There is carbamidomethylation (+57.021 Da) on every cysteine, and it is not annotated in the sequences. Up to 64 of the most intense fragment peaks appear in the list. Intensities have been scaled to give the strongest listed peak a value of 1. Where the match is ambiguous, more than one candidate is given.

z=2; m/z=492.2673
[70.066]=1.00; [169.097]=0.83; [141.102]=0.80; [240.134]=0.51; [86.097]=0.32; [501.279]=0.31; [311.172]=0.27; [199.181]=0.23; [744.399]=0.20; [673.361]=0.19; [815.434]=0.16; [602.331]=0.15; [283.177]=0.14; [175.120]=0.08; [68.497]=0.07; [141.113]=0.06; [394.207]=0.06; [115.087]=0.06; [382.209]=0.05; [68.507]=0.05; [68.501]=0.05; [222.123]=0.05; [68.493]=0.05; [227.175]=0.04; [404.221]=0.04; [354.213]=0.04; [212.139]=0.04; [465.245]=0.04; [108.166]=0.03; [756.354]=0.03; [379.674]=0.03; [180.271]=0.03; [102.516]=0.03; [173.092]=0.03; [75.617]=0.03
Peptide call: PAAAATAPSAR
Assignment confidence: probable, 90%
Other contenders: nothing close
Formula: C41H70N14O14
Calculated monoisotopic mass: 982.5196 Da
Error: +0.5 ppm
Explained intensity: 80%
Cleavages seen: 6 of 10
Precursor neutral mass: 982.520 Da
Assigned peaks: 70.066 imm. P, 141.102 a2+, 169.097 b2+, 173.092 int(AT), 175.120 y1+, 212.139 a3+, 222.123 b3-H2O+, 240.134 b3+, 283.177 a4+, 311.172 b4+, 354.213 a5+, 382.209 b5+, 465.245 b6-H2O+, 501.279 y5+, 602.331 y6+, 673.361 y7+, 744.399 y8+, 815.434 y9+

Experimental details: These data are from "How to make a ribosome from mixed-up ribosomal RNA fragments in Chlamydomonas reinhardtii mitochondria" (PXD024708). This one is from Chlamydomonas reinhardtii. The study characterises the mitochondrial ribosome of the green alga Chlamydomonas reinhardtii by biochemistry, cryo-EM, cryo-ET and amiRNA knockdowns. Mitoribosomes were isolated from purified mitochondria by sucrose density gradients, and gradient fractions were analysed by nanoLC-MS/MS to identify their protein composition. Only one run is deposited here. The protein sample was treated with trypsin for digestion. The spectra were recorded on Q Exactive.